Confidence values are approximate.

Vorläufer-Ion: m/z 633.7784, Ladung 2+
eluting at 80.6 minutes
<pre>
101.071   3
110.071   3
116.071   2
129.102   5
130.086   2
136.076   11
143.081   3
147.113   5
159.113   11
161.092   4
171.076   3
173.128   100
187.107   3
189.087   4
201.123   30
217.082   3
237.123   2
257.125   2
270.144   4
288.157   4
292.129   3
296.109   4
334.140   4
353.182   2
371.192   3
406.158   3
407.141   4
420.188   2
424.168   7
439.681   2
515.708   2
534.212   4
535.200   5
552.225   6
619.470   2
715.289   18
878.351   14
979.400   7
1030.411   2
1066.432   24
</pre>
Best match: SLSTYYQQC[Methylthio]K
Assignment confidence: firm
Lower-ranked matches: none in contention
PTMs: methylthio (MMTS) blocking on C9; Formula: C54H83N13O18S2; Precursor error: +0.2 ppm; Explained intensity: 88%; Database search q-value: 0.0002; From protein: Mitogen-activated protein kinase kinase kinase 7 (MAP3K7, O43318); Position in protein: 580-589; Observed mass: 1265.542 Da; Order not shown by the fragments: S1-L2
Interpreted peaks:
ion	m/z
a2	173.13
b2	201.12
y8	1066.43
y5	715.29
y6	878.35
immonium Y	136.08
y7	979.40
y3	424.17
y4	552.23
y1-H2O	129.10
y1	147.11
y4-NH3	535.20
y3-NH3	407.14
int(ST-CO)	161.09
int(ST)	189.09
y4-H2O	534.21
b3-H2O	270.14
y2	296.11
b3	288.16
b4-H2O	371.19
y3-H2O	406.16
int(YQ)	292.13
int(ST-H2O)	171.08
immonium Q	101.07
int(YQQ)	420.19
y1-NH3	130.09
int(QQ)	257.13
y6²⁺	439.68

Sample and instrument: Sample source (organism): Homo sapiens. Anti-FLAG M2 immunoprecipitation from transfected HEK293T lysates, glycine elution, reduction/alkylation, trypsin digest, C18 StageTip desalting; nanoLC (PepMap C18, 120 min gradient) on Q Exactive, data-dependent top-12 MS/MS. Conditions of this sample: strain: HEK293T; material: cells (anti-FLAG immunoprecipitate); time: 48 h after transfection; extract: glycine eluate, trypsin digest. Protease: trypsin. Which instrument and fragmentation? Q Exactive and HCD.